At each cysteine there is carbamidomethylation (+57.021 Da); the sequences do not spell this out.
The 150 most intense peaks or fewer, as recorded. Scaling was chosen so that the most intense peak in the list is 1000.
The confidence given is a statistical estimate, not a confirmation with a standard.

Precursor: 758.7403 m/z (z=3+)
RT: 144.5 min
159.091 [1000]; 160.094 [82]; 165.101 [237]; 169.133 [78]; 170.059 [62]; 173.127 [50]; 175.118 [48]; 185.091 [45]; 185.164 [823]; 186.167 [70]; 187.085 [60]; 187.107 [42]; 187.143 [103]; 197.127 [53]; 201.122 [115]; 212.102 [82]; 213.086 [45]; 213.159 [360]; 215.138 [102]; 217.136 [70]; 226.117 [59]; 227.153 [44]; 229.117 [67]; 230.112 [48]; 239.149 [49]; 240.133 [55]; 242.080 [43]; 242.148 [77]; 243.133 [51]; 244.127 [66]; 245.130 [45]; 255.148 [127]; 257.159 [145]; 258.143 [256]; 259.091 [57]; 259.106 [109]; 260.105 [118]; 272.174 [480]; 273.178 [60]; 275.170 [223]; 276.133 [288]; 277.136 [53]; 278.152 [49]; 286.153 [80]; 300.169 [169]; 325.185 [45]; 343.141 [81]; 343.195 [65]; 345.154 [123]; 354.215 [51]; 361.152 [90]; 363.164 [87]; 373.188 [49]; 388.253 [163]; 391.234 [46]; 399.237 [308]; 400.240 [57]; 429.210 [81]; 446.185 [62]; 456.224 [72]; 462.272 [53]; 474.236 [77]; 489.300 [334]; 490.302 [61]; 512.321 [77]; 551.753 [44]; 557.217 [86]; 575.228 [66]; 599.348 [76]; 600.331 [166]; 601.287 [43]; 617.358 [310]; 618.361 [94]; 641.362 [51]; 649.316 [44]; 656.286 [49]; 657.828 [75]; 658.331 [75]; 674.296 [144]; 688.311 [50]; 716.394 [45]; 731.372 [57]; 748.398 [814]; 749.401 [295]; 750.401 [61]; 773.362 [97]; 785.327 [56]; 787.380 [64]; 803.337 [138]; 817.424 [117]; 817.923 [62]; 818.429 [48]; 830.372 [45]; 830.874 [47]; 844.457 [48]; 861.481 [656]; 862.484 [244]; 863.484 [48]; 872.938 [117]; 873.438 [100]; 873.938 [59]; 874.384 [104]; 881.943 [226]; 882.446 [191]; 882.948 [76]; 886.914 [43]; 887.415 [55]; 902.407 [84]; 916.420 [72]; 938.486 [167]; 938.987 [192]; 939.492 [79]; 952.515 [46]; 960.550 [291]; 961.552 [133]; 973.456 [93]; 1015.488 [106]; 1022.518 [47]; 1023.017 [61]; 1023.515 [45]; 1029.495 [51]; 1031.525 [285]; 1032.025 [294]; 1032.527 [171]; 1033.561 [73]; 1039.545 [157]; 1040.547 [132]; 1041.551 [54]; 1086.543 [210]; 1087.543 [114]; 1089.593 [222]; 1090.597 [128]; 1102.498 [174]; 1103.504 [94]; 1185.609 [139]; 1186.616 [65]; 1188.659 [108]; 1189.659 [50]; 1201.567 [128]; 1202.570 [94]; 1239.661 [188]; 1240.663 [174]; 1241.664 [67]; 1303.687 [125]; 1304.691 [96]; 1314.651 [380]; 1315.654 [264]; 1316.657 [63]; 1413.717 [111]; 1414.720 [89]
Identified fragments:
| m/z | ion |
|---|---|
| 275.170 | y_2 |
| 388.253 | y_3 |
| 489.300 | y_4 |
| 617.358 | y_5 |
| 748.398 | y_6 |
| 861.481 | y_7 |
| 960.550 | y_8 |
| 1089.593 | y_9 |
| 1188.659 | y_10 |
| 1303.687 | y_11 |
| 716.394 | y_12^2+ |
| 817.424 | y_14^2+ |
| 881.943 | y_15^2+ |
| 938.486 | y_16^2+ |
| 1031.525 | y_17^2+ |
| 213.159 | b_2 |
| 399.237 | b_3 |
| 512.321 | b_4 |
| 641.362 | b_5 |
| 1086.543 | b_9 |
| 1185.609 | b_10 |
| 1314.651 | b_11 |
| 657.828 | b_11^2+ |
| 1413.717 | b_12 |
| 257.159 | y_2-H2O |
| 258.143 | y_2-NH3 |
| 599.348 | y_5-H2O |
| 600.331 | y_5-NH3 |
| 731.372 | y_6-NH3 |
| 844.457 | y_7-NH3 |
| 872.938 | y_15-H2O^2+ |
| 1022.518 | y_17-H2O^2+ |
| 649.316 | b_11-NH3^2+ |
| 185.164 | a_2 |
| 187.143 | int TL-CO |
| 197.127 | int TL-H2O |
| 201.122 | int VE-CO |
| 212.102 | int QT-H2O |
| 215.138 | int TL |
| 217.136 | int LM-CO |
| 229.117 | int VE |
| 230.112 | int QT |
| 242.148 | int LQ |
| 243.133 | int IE |
| 244.127 | int DK |
| 245.130 | int LM |
| 260.105 | int MQ |
| 272.174 | int WI-CO |
| 286.153 | int VW |
| 300.169 | int WI |
| 343.141 | int MQT-H2O |
| 343.195 | int KDV |
| 361.152 | int MQT |
| 373.188 | int LMQ |
| 429.210 | int WIE |
| 446.185 | int SDKD |
| 474.236 | int LMQT |
| 159.091 | imm(W) |
| 160.094 | imm(W) M+1 |
| 186.167 | a_2 M+1 |
| 273.178 | int WI-CO M+1 |
| 400.240 | b_3 M+1 |
| 490.302 | y_4 M+1 |
| 618.361 | y_5 M+1 |
| 658.331 | b_11^2+ M+1 |
| 749.401 | y_6 M+1 |
| 750.401 | y_6 M+2 |
| 817.923 | y_14^2+ M+1 |
| 818.429 | y_14^2+ M+2 |
| 862.484 | y_7 M+1 |
| 863.484 | y_7 M+2 |
| 873.438 | y_15-H2O^2+ M+1 |
| 873.938 | y_15-H2O^2+ M+2 |
| 882.446 | y_15^2+ M+1 |
| 882.948 | y_15^2+ M+2 |
| 938.987 | y_16^2+ M+1 |
| 939.492 | y_16^2+ M+2 |
| 961.552 | y_8 M+1 |
| 1023.017 | y_17-H2O^2+ M+1 |
| 1023.515 | y_17-H2O^2+ M+2 |
| 1032.025 | y_17^2+ M+1 |
| 1032.527 | y_17^2+ M+2 |
| 1087.543 | b_9 M+1 |
| 1090.597 | y_9 M+1 |
| 1186.616 | b_10 M+1 |
| 1189.659 | y_10 M+1 |
| 1304.691 | y_11 M+1 |
| 1315.654 | b_11 M+1 |
| 1316.657 | b_11 M+2 |
| 1414.720 | b_12 M+1 |
Interpretation: LVWIESDKDVEVLMQTLQK, probability 99%
Molecular formula: C102H168N24O32S
Error: +0.6 ppm
Bonds covered: 15 of 18
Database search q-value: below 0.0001
Species: Sparus aurata
Neutral mass: 2273.199 Da
Order taken from the database: L1-V2, S6-D7, Q18-K19
Likely also present: FQSISTEFLALMK, charge 2, m/z 757.90; its peaks: b_2 276.133, y_2 278.152, b_3 363.164, y_3 391.234, y_4 462.272, y_8 952.515, y_9 1039.545, y_11 1239.661

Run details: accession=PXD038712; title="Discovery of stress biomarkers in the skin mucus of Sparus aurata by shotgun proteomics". The sample originates from Sparus aurata. Recorded for this sample: material: skin mucus; treatment: hypoxia. Digestion was done with trypsin. The instrument in this experiment was Q Exactive.